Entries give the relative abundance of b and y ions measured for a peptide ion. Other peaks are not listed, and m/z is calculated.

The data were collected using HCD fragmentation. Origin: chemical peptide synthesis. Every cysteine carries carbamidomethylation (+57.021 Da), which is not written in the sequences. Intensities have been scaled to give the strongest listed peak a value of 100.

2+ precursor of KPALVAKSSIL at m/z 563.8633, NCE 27
```text
m/z:132.102; rel:9; id:y1
m/z:226.155; rel:34; id:b2
m/z:245.186; rel:19; id:y2
m/z:297.192; rel:13; id:b3
m/z:398.258; rel:5; id:b8++
m/z:410.276; rel:39; id:b4
m/z:441.774; rel:14; id:b9++
m/z:498.316; rel:100; id:b10++
m/z:499.816; rel:82; id:y10++
m/z:509.345; rel:43; id:b5
m/z:547.345; rel:18; id:y5
m/z:580.382; rel:35; id:b6
m/z:618.382; rel:42; id:y6
m/z:708.477; rel:27; id:b7
m/z:717.451; rel:38; id:y7
m/z:795.509; rel:12; id:b8
m/z:830.535; rel:28; id:y8
m/z:882.541; rel:15; id:b9
m/z:901.572; rel:42; id:y9
m/z:995.625; rel:7; id:b10
m/z:998.624; rel:80; id:y10
```

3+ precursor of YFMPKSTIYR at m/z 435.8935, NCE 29
```text
m/z:175.119; rel:11; id:y1
m/z:311.139; rel:14; id:b2
m/z:338.182; rel:17; id:y2
m/z:384.224; rel:17; id:y6++
m/z:432.751; rel:100; id:y7++
m/z:451.266; rel:14; id:y3
m/z:498.271; rel:36; id:y8++
m/z:552.314; rel:16; id:y4
m/z:571.805; rel:6; id:y9++
m/z:639.346; rel:86; id:y5
m/z:767.441; rel:32; id:y6
m/z:864.494; rel:65; id:y7
```

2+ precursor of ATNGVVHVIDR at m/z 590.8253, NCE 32
```text
m/z:173.092; rel:21; id:b2
m/z:175.119; rel:69; id:y1
m/z:287.135; rel:4; id:b3
m/z:290.146; rel:11; id:y2
m/z:320.182; rel:17; id:y5++
m/z:344.156; rel:27; id:b4
m/z:369.716; rel:17; id:y6++
m/z:403.230; rel:24; id:y3
m/z:419.251; rel:6; id:y7++
m/z:443.225; rel:10; id:b5
m/z:447.761; rel:23; id:y8++
m/z:502.298; rel:31; id:y4
m/z:504.783; rel:46; id:y9++
m/z:542.293; rel:6; id:b6
m/z:555.307; rel:35; id:y10++
m/z:639.357; rel:89; id:y5
m/z:679.352; rel:8; id:b7
m/z:738.426; rel:100; id:y6
m/z:778.421; rel:20; id:b8
m/z:837.494; rel:15; id:y7
m/z:891.505; rel:4; id:b9
m/z:894.516; rel:28; id:y8
m/z:1006.532; rel:7; id:b10
m/z:1008.559; rel:30; id:y9
```

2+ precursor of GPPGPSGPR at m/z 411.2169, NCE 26
```text
m/z:155.081; rel:27; id:b2
m/z:175.119; rel:2; id:y1
m/z:252.134; rel:3; id:b3
m/z:309.156; rel:3; id:b4
m/z:334.180; rel:9; id:y7++
m/z:382.706; rel:8; id:y8++
m/z:513.278; rel:13; id:y5
m/z:570.299; rel:16; id:y6
m/z:667.352; rel:100; id:y7
```

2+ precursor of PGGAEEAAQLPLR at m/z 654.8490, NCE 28
```text
m/z:155.081; rel:28; id:b2
m/z:175.119; rel:16; id:y1
m/z:212.103; rel:40; id:b3
m/z:283.140; rel:64; id:b4
m/z:288.203; rel:3; id:y2
m/z:385.256; rel:92; id:y3
m/z:412.183; rel:53; id:b5
m/z:498.340; rel:39; id:y4
m/z:541.225; rel:36; id:b6
m/z:606.323; rel:2; id:y12++
m/z:612.262; rel:30; id:b7
m/z:626.398; rel:44; id:y5
m/z:683.299; rel:16; id:b8
m/z:697.436; rel:82; id:y6
m/z:768.473; rel:100; id:y7
m/z:811.358; rel:22; id:b9
m/z:897.515; rel:95; id:y8
m/z:924.442; rel:27; id:b10
m/z:1026.558; rel:73; id:y9
m/z:1097.595; rel:17; id:y10
m/z:1134.579; rel:2; id:b12
m/z:1154.616; rel:39; id:y11
m/z:1211.638; rel:67; id:y12
```

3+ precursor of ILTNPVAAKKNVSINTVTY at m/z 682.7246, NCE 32
```text
m/z:182.081; rel:76; id:y1
m/z:227.175; rel:49; id:b2
m/z:283.129; rel:100; id:y2
m/z:328.223; rel:11; id:b3
m/z:442.266; rel:9; id:b4
m/z:539.319; rel:3; id:b5
m/z:638.387; rel:2; id:b6
m/z:668.901; rel:1; id:b13++
m/z:669.375; rel:4; id:y12++
m/z:709.424; rel:2; id:b7
m/z:780.461; rel:1; id:b8
m/z:782.464; rel:2; id:b15++
m/z:802.954; rel:3; id:y15++
m/z:832.988; rel:4; id:b16++
m/z:882.523; rel:1; id:b17++
m/z:910.499; rel:4; id:y17++
m/z:967.041; rel:1; id:y18++
m/z:1249.763; rel:1; id:b12
m/z:1337.742; rel:2; id:y12
```

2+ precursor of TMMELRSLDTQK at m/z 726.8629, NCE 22
```text
m/z:147.113; rel:22; id:y1
m/z:233.095; rel:15; id:b2
m/z:275.171; rel:6; id:y2
m/z:376.219; rel:100; id:y3
m/z:491.246; rel:6; id:y4
m/z:589.781; rel:6; id:b10++
m/z:610.819; rel:26; id:y10++
m/z:676.339; rel:10; id:y11++
m/z:691.362; rel:11; id:y6
m/z:762.364; rel:8; id:b6
m/z:847.463; rel:9; id:y7
m/z:960.547; rel:6; id:y8
m/z:962.480; rel:13; id:b8
m/z:1077.507; rel:82; id:b9
m/z:1089.590; rel:5; id:y9
m/z:1178.554; rel:16; id:b10
m/z:1220.630; rel:5; id:y10
m/z:1306.613; rel:26; id:b11
```

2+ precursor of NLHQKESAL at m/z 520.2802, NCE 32
```text
m/z:132.102; rel:33; id:y1
m/z:203.139; rel:23; id:y2
m/z:228.134; rel:11; id:b2
m/z:290.171; rel:5; id:y3
m/z:365.193; rel:25; id:b3
m/z:406.717; rel:100; id:y7++
m/z:419.214; rel:11; id:y4
m/z:454.733; rel:15; id:b8++
m/z:463.259; rel:15; id:y8++
m/z:493.252; rel:17; id:b4
m/z:547.309; rel:19; id:y5
m/z:621.347; rel:7; id:b5
m/z:675.367; rel:26; id:y6
m/z:750.389; rel:8; id:b6
m/z:812.426; rel:54; id:y7
m/z:837.421; rel:11; id:b7
m/z:908.458; rel:7; id:b8
```

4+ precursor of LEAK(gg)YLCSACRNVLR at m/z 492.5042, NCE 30
```text
m/z:175.119; rel:9; id:y1
m/z:243.134; rel:17; id:b2
m/z:288.203; rel:2; id:y2
m/z:314.171; rel:4; id:b3
m/z:379.187; rel:4; id:y9+++
m/z:409.227; rel:4; id:y6++
m/z:444.745; rel:7; id:y7++
m/z:488.261; rel:38; id:y8++
m/z:551.949; rel:7; id:y12+++
m/z:556.309; rel:4; id:b4
m/z:568.277; rel:100; id:y9++
m/z:575.628; rel:13; id:y13+++
m/z:618.642; rel:2; id:y14+++
m/z:624.819; rel:37; id:y10++
m/z:706.350; rel:67; id:y11++
m/z:719.372; rel:5; id:b5
m/z:827.419; rel:4; id:y12++
m/z:832.456; rel:3; id:b6
```

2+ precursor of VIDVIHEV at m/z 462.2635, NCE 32
```text
m/z:118.086; rel:4; id:y1
m/z:213.160; rel:22; id:b2
m/z:247.129; rel:2; id:y2
m/z:328.187; rel:17; id:b3
m/z:384.188; rel:100; id:y3
m/z:497.272; rel:21; id:y4
m/z:596.340; rel:10; id:y5
m/z:711.367; rel:66; id:y6
m/z:824.451; rel:10; id:y7
```

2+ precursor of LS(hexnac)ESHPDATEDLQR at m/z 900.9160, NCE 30
```text
m/z:416.262; rel:16; id:y3
m/z:531.289; rel:3; id:y4
m/z:591.281; rel:10; id:y10++
m/z:634.797; rel:13; id:y11++
m/z:699.318; rel:6; id:y12++
m/z:761.379; rel:3; id:y6
m/z:832.416; rel:15; id:y7
m/z:947.443; rel:3; id:y8
m/z:1044.496; rel:100; id:y9
m/z:1181.555; rel:3; id:y10
m/z:1268.587; rel:3; id:y11
```

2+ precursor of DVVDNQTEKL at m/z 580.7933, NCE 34
```text
m/z:132.102; rel:8; id:y1
m/z:215.103; rel:100; id:b2
m/z:260.197; rel:32; id:y2
m/z:314.171; rel:5; id:b3
m/z:389.239; rel:8; id:y3
m/z:490.287; rel:18; id:y4
m/z:618.346; rel:2; id:y5
m/z:732.389; rel:22; id:y6
m/z:847.416; rel:48; id:y7
m/z:946.484; rel:43; id:y8
```